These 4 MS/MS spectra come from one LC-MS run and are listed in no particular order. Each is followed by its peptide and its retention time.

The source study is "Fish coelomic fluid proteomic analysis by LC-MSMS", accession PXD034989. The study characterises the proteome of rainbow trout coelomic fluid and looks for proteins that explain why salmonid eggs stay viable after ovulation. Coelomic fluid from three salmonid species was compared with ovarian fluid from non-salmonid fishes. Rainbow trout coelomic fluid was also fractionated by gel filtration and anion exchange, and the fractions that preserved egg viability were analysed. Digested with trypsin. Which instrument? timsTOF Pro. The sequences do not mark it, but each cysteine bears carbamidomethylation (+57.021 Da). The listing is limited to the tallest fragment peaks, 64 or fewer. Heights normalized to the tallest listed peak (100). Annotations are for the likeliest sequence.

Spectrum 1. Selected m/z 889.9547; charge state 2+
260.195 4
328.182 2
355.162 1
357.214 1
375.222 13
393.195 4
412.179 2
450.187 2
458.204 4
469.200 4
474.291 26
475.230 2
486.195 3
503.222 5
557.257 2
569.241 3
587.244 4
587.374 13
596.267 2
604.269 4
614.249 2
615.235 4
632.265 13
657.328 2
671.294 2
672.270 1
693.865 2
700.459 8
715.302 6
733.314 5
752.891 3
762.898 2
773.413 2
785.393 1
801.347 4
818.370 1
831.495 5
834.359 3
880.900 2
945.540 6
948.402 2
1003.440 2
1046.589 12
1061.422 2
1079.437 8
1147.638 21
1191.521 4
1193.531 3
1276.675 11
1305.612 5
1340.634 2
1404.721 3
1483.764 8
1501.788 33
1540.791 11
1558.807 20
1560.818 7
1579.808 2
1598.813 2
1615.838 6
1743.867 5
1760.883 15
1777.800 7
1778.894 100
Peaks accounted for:
y2+	260.195
internal-PQE	355.162
y3-H2O+	357.214
y3+	375.222
internal-GPQE	412.179
y4+	474.291
a5+	475.230
b5-NH3+	486.195
b5+	503.222
internal-PQETT	557.257
y5+	587.374
a6+	604.269
b6-H2O+	614.249
b6-NH3+	615.235
b6+	632.265
internal-PQETTN	671.294
y12-H2O++	693.865
y6+	700.459
b7-H2O+	715.302
b7+	733.314
y7+	831.495
b8+	834.359
y8+	945.540
b9+	948.402
y9+	1046.589
b10-H2O+	1061.422
b10+	1079.437
y10+	1147.638
y11+	1276.675
b12+	1305.612
y12+	1404.721
y13-H2O+	1483.764
y13+	1501.788
y14-H2O+	1540.791
y14+	1558.807
y15-NH3+	1598.813
y15+	1615.838
prec+	1778.894
Proposed sequence: YGGPQETTNMLIVDIK [very high]
tR = 71.5 min

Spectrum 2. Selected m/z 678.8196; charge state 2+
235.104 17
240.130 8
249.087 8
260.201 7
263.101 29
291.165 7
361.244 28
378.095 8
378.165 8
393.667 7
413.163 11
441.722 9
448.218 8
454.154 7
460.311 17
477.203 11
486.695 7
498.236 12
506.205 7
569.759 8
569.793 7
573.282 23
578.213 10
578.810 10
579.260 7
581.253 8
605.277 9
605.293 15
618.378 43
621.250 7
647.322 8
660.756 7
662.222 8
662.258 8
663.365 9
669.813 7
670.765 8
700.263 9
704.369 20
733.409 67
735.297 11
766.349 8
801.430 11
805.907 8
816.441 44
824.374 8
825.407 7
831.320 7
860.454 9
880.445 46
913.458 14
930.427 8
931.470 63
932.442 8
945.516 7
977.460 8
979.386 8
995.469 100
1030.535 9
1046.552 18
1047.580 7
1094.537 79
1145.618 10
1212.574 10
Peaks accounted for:
a2+	235.104
y2+	260.201
b2+	263.101
y3+	361.244
internal-DM[+15.9949]D	378.095
y4+	460.311
b4+	477.203
y9++	498.236
y11++	605.293
y6+	618.378
prec-H2O++	669.813
y7+	733.409
y8-CH4SO+	816.441
y8+	880.445
y9-CH4SO+	931.470
y9-H2O+	977.460
y9+	995.469
y10-CH4SO+	1030.535
y10+	1094.537
Proposed sequence: FDVDM[+15.9949]DGTVTLK [very high]
tR = 50.9 min

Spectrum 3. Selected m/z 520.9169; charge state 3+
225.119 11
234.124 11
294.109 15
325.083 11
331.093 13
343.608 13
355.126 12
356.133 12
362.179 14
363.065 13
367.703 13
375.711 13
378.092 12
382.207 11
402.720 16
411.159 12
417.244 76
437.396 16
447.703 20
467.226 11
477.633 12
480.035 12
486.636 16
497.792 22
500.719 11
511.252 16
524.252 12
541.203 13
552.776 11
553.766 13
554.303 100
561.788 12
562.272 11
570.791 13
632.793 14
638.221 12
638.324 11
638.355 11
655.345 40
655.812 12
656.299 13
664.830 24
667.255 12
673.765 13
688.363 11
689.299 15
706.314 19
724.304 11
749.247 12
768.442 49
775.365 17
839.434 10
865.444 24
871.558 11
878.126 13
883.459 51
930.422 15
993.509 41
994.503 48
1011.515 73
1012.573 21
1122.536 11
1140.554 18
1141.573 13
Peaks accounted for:
y6-H2O++	375.711
y3+	417.244
internal-DLTH	467.226
y4+	554.303
y9-H2O++	561.788
y9-NH3++	562.272
y9++	570.791
y5-NH3+	638.324
y5+	655.345
y6+	768.442
y7-H2O+	865.444
y7+	883.459
y8-H2O+	993.509
y8-NH3+	994.503
y8+	1011.515
y9-H2O+	1122.536
y9+	1140.554
Proposed sequence: FSWEQDLTHLER [very high]
tR = 66.1 min

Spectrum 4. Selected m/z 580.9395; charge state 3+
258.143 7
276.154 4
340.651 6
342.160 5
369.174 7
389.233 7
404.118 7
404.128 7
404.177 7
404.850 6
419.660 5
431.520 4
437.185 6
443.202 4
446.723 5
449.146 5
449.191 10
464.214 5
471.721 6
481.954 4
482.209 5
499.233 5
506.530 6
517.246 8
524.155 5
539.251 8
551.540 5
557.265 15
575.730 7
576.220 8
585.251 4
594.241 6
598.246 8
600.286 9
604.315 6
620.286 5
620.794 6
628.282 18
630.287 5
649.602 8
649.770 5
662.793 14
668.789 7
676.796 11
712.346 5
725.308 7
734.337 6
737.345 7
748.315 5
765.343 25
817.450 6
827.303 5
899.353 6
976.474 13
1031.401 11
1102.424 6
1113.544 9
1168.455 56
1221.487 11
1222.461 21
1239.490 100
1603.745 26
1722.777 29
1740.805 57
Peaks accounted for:
y2-H2O+	258.143
y2+	276.154
b3+	342.160
y3+	389.233
b4+	443.202
b5-H2O+	482.209
y9++	557.265
b10-H2O++	575.730
b10-NH3++	576.220
a6+	600.286
b6+	628.282
b12++	676.796
a7+	737.345
b7-NH3+	748.315
b7+	765.343
y8+	976.474
y9+	1113.544
b10+	1168.455
b11-H2O+	1221.487
b11-NH3+	1222.461
b11+	1239.490
y14+	1603.745
prec+	1740.805
Proposed sequence: HGFTGQHCQDAIIEK [very high]
tR = 18.2 min